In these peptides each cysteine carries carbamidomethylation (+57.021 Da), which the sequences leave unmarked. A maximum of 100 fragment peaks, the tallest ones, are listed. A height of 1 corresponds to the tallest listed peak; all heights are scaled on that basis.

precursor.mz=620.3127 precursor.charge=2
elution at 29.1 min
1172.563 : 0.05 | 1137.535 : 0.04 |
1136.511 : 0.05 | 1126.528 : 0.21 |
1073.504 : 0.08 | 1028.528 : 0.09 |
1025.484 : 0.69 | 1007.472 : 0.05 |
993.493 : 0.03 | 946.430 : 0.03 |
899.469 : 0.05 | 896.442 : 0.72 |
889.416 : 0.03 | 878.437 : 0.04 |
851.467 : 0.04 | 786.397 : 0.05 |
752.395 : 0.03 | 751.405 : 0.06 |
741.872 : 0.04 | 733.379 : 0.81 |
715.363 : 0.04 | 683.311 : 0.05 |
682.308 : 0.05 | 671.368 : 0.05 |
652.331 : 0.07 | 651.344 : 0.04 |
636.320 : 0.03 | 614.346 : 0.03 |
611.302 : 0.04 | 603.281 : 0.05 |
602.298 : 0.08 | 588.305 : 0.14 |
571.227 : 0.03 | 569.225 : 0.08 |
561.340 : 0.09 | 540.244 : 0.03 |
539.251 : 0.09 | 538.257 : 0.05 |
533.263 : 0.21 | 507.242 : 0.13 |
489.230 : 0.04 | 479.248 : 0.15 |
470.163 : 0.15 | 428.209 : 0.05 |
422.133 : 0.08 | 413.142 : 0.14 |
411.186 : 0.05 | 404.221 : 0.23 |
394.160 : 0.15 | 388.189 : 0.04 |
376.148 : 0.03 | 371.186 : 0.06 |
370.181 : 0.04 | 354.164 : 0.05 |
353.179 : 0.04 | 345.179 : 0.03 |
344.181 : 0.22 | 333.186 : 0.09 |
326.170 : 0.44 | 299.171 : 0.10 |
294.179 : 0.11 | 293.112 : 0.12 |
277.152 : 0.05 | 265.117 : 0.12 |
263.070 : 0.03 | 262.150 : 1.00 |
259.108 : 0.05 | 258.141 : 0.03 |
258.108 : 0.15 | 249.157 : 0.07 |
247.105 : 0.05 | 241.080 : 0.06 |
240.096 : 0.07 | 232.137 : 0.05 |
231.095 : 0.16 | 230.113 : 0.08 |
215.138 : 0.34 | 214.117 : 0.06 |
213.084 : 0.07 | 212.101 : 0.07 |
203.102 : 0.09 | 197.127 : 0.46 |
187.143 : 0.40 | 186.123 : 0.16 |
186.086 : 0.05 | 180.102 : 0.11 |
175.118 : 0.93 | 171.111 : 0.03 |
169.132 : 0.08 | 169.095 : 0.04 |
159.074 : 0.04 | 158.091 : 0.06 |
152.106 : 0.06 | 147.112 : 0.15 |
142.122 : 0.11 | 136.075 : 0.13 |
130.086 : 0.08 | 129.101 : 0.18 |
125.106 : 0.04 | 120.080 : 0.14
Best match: LTEYISEATGR
Assignment confidence: secure
Modifications: none
Elemental formula: C53H86N14O20
Calculated monoisotopic mass: 1238.6143 Da
Precursor mass error: -2.8 ppm
Share of listed intensity explained: 59%
Bond coverage: 9 of 10
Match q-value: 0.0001
Protein match: REST corepressor rcor-1 (rcor-1, Q95Y41)
Protein's organism: Caenorhabditis elegans
Neutral mass: 1238.611 Da
Order taken from the database: I5-S6
What each peak is:
- y1, 175.118
- y2, 232.137
- y3, 333.186
- y4, 404.221
- y5, 533.263
- y7, 733.379
- y8, 896.442
- y9, 1025.484
- y10, 1126.528
- b2, 215.138
- b3, 344.181
- b4, 507.242
- y1-NH3, 158.091
- y7-H2O, 715.363
- y8-H2O, 878.437
- y9-H2O, 1007.472
- b2-H2O, 197.127
- b3-H2O, 326.170
- b4-H2O, 489.230
- a2, 187.143
- a4, 479.248
- precursor-H2O^2, 611.302
- int(TG), 159.074
- int(TE-CO), 203.102
- int(ATG-H2O), 212.101
- int(TE-H2O), 213.084
- int(ATG), 230.113
- int(TE), 231.095
- int(YI-CO), 249.157
- int(EY-CO), 265.117
- int(YI), 277.152
- int(EY), 293.112
- int(TEY-H2O), 376.148
- int(TEY), 394.160
- Imm-Y, 136.075

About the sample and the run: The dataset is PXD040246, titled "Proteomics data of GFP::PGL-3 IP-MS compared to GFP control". Species sampled: Caenorhabditis elegans. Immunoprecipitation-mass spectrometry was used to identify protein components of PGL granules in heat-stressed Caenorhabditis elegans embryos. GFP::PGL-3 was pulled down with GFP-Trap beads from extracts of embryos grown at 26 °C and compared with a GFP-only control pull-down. Sample details: material: embryos; treatment: heat stress (26 °C); extract: GFP-Trap immunoprecipitation. Protease: trypsin. The spectra come from Orbitrap Exploris 480, and fragmentation was by HCD.